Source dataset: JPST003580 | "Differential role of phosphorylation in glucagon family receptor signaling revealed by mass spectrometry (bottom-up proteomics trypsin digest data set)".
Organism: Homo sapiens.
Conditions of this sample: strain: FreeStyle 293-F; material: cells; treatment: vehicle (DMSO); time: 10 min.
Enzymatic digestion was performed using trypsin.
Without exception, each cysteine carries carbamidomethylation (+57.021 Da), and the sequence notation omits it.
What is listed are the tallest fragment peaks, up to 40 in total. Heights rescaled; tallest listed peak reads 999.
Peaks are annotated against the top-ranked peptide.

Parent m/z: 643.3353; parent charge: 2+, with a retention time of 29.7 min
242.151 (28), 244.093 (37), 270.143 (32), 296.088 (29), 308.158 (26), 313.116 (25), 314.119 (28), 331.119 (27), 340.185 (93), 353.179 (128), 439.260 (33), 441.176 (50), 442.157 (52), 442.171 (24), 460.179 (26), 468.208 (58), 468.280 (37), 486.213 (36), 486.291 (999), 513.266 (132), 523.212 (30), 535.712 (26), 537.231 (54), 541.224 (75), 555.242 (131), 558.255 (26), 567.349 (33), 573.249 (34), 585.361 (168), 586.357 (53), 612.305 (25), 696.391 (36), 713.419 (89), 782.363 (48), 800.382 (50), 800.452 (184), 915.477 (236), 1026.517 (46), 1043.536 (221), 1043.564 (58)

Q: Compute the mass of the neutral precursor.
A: The value is 1284.656 Da, the product of (m/z − 1.00728) and 2.

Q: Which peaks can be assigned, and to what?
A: 486.291 y4+; 585.361 y5+ +V; 713.419 y6+ +Q; 800.452 y7+ +S; 915.477 y8+ +D; 1043.536 y9+ +Q; 573.249 b5+; 800.382 b7+ +QV; 468.280 y4-H2O+; 567.349 y5-H2O+; 696.391 y6-NH3+; 1026.517 y9-NH3+; 513.266 y9-H2O++; 353.179 b3-H2O+; 468.208 b4-H2O+; 555.242 b5-H2O+; 782.363 b7-H2O+; 242.151 int(IQ); 244.093 int(QD); 340.185 int(PLE)

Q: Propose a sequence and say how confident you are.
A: EIQDSQVPLEK - 0.99